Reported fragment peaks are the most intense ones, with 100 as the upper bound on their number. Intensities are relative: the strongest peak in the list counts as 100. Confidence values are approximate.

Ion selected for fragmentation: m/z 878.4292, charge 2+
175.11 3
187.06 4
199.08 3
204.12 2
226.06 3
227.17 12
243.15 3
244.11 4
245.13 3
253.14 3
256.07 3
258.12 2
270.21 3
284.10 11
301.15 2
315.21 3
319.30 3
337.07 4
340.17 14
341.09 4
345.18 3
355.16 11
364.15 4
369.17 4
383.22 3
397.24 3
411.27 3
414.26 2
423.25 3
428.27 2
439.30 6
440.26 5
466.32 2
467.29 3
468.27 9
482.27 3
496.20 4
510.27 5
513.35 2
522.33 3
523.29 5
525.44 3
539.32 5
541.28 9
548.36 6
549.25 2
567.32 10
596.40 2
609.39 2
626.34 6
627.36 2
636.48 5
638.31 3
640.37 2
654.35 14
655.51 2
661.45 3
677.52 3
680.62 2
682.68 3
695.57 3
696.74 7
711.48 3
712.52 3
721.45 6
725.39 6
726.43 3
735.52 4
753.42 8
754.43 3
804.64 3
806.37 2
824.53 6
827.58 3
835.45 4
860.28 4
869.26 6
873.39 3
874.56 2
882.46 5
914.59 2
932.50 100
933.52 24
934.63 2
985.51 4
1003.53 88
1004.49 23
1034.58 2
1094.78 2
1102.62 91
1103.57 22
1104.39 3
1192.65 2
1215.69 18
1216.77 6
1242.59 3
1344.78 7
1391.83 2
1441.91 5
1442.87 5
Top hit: GEAGPEIVAPSAEGTAGSR
How sure: 99%
Mods: none | Theoretical neutral mass: 1754.8435 Da | Precursor mass error: +0.2 ppm | Explained intensity: 64% | Cleavages seen: 13 of 18 | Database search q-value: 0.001 | From protein: Periaxin (Prx, O55103) | Protein positions: 1102-1120 | Observed mass: 1754.844 Da | Residues the ladder does not order: G1-E2, S11-A12, G14-A16, G17-S18
Annotated peaks:
- y1, 175.11
- y3, 319.30
- y6, 548.36
- y7, 677.52
- y9, 835.45
- y10, 932.50
- y11, 1003.53
- y12, 1102.62
- y13, 1215.69
- y14, 1344.78
- y15++, 721.45
- b2, 187.06
- b3, 258.12
- b4, 315.21
- b6, 541.28
- b7, 654.35
- b8, 753.42
- b9, 824.53
- y11-H2O, 985.51
- b6-H2O, 523.29
- b9-H2O, 806.37
- a6, 513.35
- a7, 626.34
- a8, 725.39
- y6 iso1, 549.25
- b7 iso1, 655.51
- b8 iso1, 754.43
- y10 iso1, 933.52
- y11 iso1, 1004.49
- y12 iso1, 1103.57
- y13 iso1, 1216.77

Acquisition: Sample from Mus musculus. Sample details: strain: C57BL/6J; material: sciatic nerve myelin fraction (pooled nerves); extract: myelin isolated by sucrose gradient ultracentrifugation. Enzyme: trypsin. Instrument: Orbitrap Fusion Lumos, HCD. Fragment tolerance: 0.5 m/z.